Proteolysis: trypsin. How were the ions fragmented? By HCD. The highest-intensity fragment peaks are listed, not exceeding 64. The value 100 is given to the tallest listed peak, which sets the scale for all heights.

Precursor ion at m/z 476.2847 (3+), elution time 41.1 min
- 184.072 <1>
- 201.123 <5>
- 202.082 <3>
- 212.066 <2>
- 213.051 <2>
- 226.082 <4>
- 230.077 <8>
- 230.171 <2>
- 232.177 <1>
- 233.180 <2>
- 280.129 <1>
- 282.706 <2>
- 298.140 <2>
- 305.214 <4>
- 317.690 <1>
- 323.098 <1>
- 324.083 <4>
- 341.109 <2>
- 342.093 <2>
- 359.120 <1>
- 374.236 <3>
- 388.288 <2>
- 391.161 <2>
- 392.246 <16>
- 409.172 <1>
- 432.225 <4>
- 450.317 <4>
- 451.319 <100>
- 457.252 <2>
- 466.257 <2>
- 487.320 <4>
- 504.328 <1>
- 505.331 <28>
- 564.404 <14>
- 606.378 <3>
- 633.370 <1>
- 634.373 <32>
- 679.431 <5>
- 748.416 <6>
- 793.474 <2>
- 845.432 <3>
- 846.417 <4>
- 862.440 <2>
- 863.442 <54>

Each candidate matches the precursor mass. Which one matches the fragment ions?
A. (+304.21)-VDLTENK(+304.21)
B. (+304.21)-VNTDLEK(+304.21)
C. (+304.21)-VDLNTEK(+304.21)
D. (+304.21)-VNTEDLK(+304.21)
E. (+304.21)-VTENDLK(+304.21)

Candidate E: (+304.21)-VTENDLK(+304.21). b and y ions matched in the spectrum: 1 for A, 1 for B, 1 for C, 6 for D and 9 for E.

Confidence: fairly high, 95%
Identified fragments:
internal-ND-CO	202.082
internal-ND	230.077
y2²⁺	282.706
cleaved tag	305.214
internal-END-H2O	341.109
internal-END	359.120
y1	451.319
b2-H2O	487.320
b2	505.331
y2	564.404
a3	606.378
b3	634.373
y3	679.431
b4	748.416
y4	793.474
b5-H2O	845.432
b5-NH3	846.417
b5	863.442